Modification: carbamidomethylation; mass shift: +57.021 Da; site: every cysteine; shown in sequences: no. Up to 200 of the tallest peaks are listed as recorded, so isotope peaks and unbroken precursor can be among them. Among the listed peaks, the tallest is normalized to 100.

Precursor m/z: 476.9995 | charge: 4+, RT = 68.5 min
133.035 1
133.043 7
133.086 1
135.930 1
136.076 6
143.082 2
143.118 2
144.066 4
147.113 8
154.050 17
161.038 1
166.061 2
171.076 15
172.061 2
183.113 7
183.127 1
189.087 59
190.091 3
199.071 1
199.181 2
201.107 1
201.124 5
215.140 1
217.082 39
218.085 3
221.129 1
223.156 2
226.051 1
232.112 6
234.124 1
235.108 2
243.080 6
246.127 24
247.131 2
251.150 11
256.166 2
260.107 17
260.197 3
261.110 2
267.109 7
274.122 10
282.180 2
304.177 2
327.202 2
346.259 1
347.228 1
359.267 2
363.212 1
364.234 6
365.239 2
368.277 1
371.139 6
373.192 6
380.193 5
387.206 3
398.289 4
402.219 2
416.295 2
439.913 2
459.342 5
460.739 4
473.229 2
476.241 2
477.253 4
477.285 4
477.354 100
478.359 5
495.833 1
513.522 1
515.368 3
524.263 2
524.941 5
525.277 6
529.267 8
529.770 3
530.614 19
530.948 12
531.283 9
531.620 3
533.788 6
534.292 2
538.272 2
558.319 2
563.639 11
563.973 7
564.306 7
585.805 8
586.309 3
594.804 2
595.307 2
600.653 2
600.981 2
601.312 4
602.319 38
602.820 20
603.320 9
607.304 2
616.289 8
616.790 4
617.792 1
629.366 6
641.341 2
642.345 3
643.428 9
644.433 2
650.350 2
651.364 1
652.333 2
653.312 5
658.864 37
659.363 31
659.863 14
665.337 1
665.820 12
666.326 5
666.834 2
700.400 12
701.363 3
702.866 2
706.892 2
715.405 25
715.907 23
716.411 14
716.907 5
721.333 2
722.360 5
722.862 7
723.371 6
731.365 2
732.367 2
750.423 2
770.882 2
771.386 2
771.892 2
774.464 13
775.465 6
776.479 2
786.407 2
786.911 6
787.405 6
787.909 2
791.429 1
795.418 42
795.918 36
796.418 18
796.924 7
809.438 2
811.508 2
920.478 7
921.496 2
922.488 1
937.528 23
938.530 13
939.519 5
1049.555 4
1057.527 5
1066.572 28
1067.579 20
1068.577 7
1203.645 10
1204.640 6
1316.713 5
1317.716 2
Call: SEVCILHEYMQRVLK
How sure: secure, 99%
Alternatives: n/a
Formula: C83H137N23O24S2 | Calculated monoisotopic mass: 1903.9648 Da | Precursor error: +2.1 ppm | Intensity explained: 66% | From protein: Microprocessor complex subunit DGCR8 (DGCR8, Q8WYQ5) | Organism: Homo sapiens | Neutral mass: 1903.969 Da | Order not shown by the fragments: S1-E2
Fragment matches: C(cam) immonium at 133.04, Y immonium at 136.08, y1 at 147.11, a2 at 189.09, a2 iso1 at 190.09, b2-H2O at 199.07, b2 at 217.08, b2 iso1 at 218.09, int LH-CO at 223.16, int VC-CO at 232.11, int CI-CO at 246.13, int CI-CO iso1 at 247.13, int LH at 251.15, int VC at 260.11, y2 at 260.20, int VC iso1 at 261.11, int HE at 267.11, int CI at 274.12, y3 at 359.27, int ILH at 364.23, int ILH iso1 at 365.24, int VCI at 373.19, int LHE at 380.19, int CIL at 387.21, y4 at 515.37, int CILH at 524.26, y8-NH3 2+ at 525.28, y12 3+ at 530.61, y12 3+ iso1 at 530.95, y12 3+ iso2 at 531.28, y12 3+ iso3 at 531.62, y8 2+ at 533.79, y8 2+ iso1 at 534.29, y13 3+ at 563.64, y13 3+ iso1 at 563.97, y13 3+ iso2 at 564.31, y9 2+ at 602.32, y9 2+ iso1 at 602.82, y9 2+ iso2 at 603.32, y5 at 643.43, y5 iso1 at 644.43, y10-NH3 2+ at 650.35, y10 2+ at 658.86, y10 2+ iso1 at 659.36, y10 2+ iso2 at 659.86, y11-NH3 2+ at 706.89, y11 2+ at 715.41, y11 2+ iso1 at 715.91, y11 2+ iso2 at 716.41, y11 2+ iso3 at 716.91, y6 at 774.46, y6 iso1 at 775.47, y12-H2O 2+ at 786.41, y12-NH3 2+ at 786.91, y12 2+ at 795.42, y12 2+ iso1 at 795.92, y12 2+ iso2 at 796.42, y12 2+ iso3 at 796.92, y7 at 937.53, y7 iso1 at 938.53, y8-NH3 at 1049.56, y8 at 1066.57, y8 iso1 at 1067.58, y8 iso2 at 1068.58, y9 at 1203.65, y9 iso1 at 1204.64, y10 at 1316.71, y10 iso1 at 1317.72

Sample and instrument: The sample was prepared from Homo sapiens. Conditions of this sample: strain: U2OS; treatment: untreated; time: 0 h; extract: His10-SUMO-2 conjugate purification (denaturing). The proteins had been digested by trypsin. Fragmentation by HCD.